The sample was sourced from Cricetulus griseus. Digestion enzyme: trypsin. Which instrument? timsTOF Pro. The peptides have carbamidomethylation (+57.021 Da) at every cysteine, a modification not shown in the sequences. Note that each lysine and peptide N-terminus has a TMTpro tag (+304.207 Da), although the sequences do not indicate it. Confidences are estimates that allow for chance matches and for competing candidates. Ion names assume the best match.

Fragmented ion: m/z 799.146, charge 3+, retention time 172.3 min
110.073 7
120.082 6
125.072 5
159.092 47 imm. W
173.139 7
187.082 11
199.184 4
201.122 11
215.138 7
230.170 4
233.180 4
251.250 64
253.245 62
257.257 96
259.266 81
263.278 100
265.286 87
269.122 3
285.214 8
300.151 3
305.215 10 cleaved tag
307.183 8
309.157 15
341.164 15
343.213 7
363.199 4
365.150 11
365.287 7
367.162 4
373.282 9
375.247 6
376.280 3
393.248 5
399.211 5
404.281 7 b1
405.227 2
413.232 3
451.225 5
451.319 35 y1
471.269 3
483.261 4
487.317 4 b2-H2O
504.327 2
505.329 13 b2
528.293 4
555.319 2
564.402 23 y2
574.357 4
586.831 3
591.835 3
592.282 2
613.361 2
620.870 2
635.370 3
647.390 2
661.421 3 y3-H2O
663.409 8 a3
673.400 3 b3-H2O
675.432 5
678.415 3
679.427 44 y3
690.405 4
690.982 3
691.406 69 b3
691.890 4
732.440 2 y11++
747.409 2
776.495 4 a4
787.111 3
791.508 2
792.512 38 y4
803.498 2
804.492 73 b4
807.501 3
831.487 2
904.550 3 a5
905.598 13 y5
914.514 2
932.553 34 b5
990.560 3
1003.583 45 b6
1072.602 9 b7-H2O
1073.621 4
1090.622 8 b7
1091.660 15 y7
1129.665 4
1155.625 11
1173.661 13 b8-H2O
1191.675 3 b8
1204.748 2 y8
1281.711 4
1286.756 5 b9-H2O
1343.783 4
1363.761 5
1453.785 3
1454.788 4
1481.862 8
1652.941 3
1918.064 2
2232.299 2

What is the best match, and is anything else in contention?
1. VTWIQASTLGELLDIK | 99%